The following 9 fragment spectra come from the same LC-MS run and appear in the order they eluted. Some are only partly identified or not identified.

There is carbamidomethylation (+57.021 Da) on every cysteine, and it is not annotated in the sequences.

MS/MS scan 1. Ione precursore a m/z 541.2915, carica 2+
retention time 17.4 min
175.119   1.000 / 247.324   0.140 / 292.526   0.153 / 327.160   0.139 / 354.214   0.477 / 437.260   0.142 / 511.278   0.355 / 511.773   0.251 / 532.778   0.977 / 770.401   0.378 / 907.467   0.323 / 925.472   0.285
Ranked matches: {"REEELLHR": "medium"}
Precursor neutral mass: 1080.568 Da
Fragment ions:
| m/z | ion |
|---|---|
| 175.119 | y1 |
| 532.778 | p-NH3(2+) |
| 770.401 | b6 |
| 907.467 | b7 |
| 925.472 | y7 |

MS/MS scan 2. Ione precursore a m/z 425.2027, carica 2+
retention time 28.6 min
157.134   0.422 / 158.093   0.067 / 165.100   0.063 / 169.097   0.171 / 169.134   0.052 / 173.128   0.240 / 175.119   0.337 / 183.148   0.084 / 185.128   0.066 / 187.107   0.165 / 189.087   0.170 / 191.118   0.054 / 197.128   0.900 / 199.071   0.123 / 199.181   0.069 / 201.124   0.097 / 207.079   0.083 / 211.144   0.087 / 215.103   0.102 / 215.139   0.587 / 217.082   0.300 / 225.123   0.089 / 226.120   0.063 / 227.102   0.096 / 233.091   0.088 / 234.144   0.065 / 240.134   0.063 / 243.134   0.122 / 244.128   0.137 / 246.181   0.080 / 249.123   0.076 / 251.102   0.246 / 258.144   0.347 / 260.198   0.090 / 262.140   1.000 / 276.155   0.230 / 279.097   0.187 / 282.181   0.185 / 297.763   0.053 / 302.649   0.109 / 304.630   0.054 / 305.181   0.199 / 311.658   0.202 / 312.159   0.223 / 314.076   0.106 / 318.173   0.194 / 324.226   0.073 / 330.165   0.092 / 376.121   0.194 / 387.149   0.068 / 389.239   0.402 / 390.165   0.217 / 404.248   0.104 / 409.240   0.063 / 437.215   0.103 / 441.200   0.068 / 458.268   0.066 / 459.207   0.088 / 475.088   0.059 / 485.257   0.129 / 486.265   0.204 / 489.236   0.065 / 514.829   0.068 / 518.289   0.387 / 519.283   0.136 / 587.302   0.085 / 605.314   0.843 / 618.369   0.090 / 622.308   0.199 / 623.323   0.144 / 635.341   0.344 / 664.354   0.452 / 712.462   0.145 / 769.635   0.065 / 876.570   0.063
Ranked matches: no peptide assigned
Precursor neutral mass: 848.391 Da

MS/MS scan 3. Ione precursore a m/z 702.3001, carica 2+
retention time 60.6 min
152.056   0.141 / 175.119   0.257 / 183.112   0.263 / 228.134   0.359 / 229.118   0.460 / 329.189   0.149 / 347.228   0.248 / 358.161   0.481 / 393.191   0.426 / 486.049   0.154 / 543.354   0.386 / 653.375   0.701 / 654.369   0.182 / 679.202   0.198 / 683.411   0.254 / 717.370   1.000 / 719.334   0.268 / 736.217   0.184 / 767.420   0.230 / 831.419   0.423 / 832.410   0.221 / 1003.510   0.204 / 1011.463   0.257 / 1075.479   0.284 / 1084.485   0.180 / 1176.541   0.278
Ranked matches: unassigned
Precursor neutral mass: 1402.586 Da

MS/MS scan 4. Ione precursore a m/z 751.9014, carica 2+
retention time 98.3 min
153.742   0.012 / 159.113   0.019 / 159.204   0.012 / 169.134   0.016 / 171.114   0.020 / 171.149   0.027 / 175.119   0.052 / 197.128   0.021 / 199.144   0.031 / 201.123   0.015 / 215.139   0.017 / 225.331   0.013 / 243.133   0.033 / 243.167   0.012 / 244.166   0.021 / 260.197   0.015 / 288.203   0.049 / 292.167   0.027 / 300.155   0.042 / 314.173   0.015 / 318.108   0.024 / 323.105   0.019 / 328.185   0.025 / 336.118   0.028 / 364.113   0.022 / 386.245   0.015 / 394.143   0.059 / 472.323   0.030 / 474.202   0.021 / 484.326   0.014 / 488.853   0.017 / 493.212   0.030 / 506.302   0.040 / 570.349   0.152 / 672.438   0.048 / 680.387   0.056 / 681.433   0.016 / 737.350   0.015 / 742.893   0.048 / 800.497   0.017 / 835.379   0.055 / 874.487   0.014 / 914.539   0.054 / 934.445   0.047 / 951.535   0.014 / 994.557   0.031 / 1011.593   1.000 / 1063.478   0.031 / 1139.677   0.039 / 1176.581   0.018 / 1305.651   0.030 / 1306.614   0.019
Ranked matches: no peptide assigned
Precursor neutral mass: 1501.788 Da

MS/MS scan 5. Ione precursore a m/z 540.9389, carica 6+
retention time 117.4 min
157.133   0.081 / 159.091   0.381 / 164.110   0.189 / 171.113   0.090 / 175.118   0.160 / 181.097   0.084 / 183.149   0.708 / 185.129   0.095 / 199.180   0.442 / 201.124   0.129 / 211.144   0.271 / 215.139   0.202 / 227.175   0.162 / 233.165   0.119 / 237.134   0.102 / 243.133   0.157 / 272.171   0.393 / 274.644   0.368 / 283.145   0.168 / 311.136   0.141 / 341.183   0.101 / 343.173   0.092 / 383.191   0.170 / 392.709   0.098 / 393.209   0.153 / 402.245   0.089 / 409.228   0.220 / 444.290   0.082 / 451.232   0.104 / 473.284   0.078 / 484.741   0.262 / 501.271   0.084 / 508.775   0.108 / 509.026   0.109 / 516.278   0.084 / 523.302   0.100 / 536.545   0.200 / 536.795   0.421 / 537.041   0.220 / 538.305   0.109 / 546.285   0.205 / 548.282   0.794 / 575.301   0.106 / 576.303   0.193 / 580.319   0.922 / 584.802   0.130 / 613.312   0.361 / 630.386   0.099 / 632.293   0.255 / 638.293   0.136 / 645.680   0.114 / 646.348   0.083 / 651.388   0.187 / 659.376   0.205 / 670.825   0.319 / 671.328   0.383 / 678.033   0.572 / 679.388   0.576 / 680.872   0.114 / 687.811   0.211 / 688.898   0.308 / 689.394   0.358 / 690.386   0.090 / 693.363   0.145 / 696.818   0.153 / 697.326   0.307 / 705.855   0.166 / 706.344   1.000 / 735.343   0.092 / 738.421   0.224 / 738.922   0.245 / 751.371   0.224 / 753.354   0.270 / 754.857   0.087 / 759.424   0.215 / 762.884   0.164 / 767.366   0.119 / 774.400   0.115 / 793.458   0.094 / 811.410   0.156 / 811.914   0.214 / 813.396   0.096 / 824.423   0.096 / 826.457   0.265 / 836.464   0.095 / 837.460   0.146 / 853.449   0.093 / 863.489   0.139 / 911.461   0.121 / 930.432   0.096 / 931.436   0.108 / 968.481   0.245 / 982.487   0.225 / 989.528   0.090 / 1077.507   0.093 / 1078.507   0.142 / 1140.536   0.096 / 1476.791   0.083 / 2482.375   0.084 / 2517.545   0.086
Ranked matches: not identified
Precursor neutral mass: 3239.590 Da

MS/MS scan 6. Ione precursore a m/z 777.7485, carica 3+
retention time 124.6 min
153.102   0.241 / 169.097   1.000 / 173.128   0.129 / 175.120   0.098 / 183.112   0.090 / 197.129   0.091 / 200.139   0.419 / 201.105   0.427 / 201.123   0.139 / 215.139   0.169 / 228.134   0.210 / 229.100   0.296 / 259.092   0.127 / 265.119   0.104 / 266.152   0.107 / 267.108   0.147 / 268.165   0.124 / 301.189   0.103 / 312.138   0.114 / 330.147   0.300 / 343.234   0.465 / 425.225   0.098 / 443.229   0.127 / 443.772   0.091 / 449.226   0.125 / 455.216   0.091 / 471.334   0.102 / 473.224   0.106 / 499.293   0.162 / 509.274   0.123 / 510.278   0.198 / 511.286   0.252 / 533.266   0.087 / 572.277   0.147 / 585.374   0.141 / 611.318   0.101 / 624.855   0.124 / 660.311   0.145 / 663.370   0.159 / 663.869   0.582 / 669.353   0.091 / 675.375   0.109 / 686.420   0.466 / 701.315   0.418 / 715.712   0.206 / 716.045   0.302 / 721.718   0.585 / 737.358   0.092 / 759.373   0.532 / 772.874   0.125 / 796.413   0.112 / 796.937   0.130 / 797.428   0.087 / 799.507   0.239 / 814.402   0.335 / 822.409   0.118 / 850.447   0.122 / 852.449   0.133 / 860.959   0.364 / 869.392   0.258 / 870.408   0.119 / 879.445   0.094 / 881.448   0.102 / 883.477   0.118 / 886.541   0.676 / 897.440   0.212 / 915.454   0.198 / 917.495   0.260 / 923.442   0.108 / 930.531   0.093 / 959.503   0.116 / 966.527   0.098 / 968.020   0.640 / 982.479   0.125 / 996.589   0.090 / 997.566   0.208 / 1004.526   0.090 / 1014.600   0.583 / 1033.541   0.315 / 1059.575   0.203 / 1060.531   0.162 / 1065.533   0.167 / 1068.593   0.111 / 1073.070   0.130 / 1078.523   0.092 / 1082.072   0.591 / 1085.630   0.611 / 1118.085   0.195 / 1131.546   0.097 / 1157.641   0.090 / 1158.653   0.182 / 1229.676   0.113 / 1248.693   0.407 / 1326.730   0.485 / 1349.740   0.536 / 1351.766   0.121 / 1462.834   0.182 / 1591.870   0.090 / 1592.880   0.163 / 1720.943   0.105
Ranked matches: no peptide assigned
Precursor neutral mass: 2330.224 Da

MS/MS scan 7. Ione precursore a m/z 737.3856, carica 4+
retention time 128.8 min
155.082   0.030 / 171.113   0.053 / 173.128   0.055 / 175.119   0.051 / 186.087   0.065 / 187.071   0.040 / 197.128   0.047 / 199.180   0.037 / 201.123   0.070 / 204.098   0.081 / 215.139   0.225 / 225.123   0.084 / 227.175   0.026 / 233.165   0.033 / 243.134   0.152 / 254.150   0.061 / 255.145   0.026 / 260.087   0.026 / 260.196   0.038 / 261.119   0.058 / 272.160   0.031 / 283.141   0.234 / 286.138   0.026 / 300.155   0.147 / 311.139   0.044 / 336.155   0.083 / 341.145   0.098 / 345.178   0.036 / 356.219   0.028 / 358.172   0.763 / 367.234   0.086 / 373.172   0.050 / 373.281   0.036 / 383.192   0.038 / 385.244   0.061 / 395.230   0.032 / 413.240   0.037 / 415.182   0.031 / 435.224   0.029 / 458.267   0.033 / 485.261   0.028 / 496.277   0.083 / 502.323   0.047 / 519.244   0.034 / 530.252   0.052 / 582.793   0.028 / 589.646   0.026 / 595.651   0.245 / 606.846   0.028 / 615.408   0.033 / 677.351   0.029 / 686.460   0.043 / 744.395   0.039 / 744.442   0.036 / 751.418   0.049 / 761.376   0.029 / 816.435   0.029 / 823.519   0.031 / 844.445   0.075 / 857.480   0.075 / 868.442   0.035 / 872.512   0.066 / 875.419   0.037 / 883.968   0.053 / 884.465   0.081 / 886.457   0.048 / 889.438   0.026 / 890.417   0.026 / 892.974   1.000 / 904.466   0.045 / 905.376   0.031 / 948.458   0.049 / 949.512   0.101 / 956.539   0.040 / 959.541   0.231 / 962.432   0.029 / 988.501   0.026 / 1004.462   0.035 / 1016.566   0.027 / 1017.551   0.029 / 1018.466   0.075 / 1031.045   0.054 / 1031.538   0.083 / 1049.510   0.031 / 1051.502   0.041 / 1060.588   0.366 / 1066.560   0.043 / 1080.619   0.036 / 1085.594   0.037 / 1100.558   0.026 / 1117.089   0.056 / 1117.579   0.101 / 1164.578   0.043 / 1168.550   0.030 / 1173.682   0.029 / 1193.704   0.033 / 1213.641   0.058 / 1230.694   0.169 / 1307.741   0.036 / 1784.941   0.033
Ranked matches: no confident match
Precursor neutral mass: 2945.513 Da
Some peaks fit a peptide that may have been co-isolated: LEIEFEEAGVPGQG, charge 2, m/z 737.86; its peaks: y2 204.098, b2 243.134, y3 261.119, b3 356.219, y4 358.172, b4 485.261, b6 761.376, b7 890.417, b9 1018.466

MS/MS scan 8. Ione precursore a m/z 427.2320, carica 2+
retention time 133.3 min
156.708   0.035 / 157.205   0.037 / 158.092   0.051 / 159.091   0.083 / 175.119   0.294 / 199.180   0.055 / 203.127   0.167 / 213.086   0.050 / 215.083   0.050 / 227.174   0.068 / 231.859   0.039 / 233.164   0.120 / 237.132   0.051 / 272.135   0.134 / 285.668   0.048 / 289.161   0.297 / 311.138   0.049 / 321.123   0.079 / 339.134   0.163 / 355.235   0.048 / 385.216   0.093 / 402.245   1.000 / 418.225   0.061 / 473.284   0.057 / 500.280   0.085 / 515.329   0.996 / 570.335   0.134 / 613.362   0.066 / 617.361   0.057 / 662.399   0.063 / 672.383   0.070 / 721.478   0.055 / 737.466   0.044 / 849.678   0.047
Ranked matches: unknown
Precursor neutral mass: 852.449 Da

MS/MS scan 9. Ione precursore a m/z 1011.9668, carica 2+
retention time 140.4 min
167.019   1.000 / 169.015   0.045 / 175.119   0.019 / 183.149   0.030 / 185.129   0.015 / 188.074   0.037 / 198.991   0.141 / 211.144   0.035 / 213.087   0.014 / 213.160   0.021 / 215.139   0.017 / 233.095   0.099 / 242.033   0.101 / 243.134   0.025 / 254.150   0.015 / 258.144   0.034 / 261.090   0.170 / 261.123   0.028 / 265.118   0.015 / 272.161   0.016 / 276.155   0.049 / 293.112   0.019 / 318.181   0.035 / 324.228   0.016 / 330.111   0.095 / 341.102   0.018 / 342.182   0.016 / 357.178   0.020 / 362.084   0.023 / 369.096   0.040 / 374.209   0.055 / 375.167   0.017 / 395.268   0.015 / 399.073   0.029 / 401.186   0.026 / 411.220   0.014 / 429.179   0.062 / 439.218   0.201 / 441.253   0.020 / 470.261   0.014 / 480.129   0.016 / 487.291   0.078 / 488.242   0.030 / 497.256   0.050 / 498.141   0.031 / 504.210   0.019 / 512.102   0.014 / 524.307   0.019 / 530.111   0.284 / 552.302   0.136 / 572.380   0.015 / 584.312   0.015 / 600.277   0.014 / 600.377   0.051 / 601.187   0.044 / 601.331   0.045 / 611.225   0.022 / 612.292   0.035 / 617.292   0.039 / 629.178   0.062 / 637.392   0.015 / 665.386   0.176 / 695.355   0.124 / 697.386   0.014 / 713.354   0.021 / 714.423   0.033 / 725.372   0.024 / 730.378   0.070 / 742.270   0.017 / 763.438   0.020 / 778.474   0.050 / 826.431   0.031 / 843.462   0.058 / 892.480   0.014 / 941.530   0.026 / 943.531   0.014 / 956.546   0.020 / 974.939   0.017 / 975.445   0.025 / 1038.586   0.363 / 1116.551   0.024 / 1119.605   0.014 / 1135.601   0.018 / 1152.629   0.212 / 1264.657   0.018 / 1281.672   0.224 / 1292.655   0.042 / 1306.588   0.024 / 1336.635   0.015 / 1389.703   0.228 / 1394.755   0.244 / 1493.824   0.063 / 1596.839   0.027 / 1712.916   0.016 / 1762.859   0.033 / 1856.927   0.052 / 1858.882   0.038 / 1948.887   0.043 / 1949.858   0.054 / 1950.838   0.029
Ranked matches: not identified
Precursor neutral mass: 2021.919 Da

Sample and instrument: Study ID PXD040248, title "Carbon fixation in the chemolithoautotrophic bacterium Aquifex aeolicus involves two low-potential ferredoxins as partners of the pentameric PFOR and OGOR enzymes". Sample from Aquifex aeolicus. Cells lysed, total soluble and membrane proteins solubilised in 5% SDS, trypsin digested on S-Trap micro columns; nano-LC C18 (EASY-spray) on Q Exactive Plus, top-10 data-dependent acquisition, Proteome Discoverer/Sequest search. Enzyme: trypsin. Fragmentation: HCD.